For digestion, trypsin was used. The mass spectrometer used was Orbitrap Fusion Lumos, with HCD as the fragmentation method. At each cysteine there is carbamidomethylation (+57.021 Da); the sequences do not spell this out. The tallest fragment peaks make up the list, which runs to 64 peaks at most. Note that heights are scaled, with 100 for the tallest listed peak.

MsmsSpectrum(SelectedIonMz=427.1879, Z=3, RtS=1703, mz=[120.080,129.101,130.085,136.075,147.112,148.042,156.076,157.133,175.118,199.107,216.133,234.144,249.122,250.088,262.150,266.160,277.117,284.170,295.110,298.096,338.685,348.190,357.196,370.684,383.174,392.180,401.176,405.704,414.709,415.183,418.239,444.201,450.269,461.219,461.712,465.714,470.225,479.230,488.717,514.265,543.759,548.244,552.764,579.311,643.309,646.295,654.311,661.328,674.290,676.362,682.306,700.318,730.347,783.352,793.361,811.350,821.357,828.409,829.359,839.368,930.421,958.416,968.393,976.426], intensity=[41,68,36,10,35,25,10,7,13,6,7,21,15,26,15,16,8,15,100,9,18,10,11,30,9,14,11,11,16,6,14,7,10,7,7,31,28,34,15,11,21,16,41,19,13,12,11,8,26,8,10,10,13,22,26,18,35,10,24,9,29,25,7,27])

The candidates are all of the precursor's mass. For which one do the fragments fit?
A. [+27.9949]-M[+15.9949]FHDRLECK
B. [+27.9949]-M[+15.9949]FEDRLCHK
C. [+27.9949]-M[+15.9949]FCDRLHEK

B, i.e. [+27.9949]-M[+15.9949]FEDRLCHK. Number of matched b and y ions: 3 for A, 8 for B and 3 for C.

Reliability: fairly confident
Matched peaks: y1 (147.11); y2 (284.17); y3 (444.20); y5^2 (357.20); y6 (828.41); y6^2 (414.71); y7^2 (479.23); y8^2 (552.76); y1-H2O (129.10); y1-NH3 (130.09); y2-H2O (266.16); y6-H2O^2 (405.70); y7-H2O^2 (470.23); y8-H2O^2 (543.76); a1 (148.04); a2 (295.11); EDR internal (401.18); FEDR internal (548.24); imm F (120.08)